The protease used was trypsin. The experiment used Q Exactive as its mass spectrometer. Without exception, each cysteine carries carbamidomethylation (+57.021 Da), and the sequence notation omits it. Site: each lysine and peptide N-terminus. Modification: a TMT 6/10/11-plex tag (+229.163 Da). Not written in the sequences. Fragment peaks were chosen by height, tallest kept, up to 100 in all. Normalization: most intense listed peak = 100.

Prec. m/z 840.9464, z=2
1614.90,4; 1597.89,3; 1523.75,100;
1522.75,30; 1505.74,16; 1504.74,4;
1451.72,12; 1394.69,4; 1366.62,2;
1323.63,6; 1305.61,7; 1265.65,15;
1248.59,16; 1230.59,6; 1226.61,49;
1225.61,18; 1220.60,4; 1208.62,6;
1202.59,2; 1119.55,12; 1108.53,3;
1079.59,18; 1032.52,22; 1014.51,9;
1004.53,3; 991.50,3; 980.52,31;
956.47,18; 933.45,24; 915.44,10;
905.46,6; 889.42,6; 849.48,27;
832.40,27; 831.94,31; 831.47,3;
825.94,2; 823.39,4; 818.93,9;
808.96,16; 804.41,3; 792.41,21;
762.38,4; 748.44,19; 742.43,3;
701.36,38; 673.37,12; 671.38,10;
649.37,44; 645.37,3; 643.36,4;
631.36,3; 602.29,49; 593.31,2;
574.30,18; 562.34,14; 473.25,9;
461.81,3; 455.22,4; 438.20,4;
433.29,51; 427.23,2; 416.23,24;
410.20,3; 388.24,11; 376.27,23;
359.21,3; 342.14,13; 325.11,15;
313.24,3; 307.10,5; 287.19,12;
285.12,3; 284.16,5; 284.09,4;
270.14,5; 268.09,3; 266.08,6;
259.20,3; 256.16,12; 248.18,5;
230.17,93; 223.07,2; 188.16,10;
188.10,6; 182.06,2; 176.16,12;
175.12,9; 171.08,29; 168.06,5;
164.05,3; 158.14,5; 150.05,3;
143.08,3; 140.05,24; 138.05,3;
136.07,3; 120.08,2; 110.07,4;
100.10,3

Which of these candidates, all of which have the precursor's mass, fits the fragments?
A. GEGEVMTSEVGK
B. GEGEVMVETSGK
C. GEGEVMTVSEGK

Answer: C
b and y ions matched to peaks: 18 for A, 16 for B and 21 for C.

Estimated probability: 99%
Explained peaks: whole tag 230.17; a1 259.20; b1 287.19; y1 376.27; a2 388.24; b2 416.23; y2 433.29; b3 473.25; y3 562.34; a4 574.30; b4 602.29; y4-H2O 631.36; y4 649.37; a5 673.37; b5 701.36; y5 748.44; a6 804.41; y6-H2O 831.47; precursor-H2O(2+) 831.94; b6 832.40; y6 849.48; a7 905.46; b7-H2O 915.44; b7 933.45; y7 980.52; a8 1004.53; b8-H2O 1014.51; b8 1032.52; y8 1079.59; b9 1119.55; a10 1220.60; b10-H2O 1230.59; b10 1248.59; y10 1265.65; b11 1305.61; y11 1394.69